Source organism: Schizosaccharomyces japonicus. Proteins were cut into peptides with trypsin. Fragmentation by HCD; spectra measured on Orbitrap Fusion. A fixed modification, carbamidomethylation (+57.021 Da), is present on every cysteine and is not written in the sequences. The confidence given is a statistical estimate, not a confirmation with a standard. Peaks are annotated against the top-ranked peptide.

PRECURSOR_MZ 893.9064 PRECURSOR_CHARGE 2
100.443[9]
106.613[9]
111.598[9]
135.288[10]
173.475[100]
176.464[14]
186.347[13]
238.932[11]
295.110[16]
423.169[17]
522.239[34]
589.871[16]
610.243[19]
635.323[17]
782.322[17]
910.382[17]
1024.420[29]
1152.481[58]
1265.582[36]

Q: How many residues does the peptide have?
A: Residues: 15.

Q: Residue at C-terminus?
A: Arginine, i.e. R.

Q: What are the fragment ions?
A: y5 = 610.243 | y7 = 782.322 | y8 = 910.382 | y9 = 1024.420 | y10 = 1152.481 | y11 = 1265.582 | b2 = 295.110 | b3 = 423.169 | b4 = 522.239 | b5 = 635.323

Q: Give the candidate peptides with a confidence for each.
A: M[Oxidation]FQVIQNQATGCSMR
Probability correct: 99%
Alternative assignments: n/a

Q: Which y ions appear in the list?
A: y5, y7, y8, y9, y10 and y11.

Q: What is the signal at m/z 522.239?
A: You are looking at b4 at m/z 522.239, which corresponds to the first 4 residues (MFQV), charge 1+.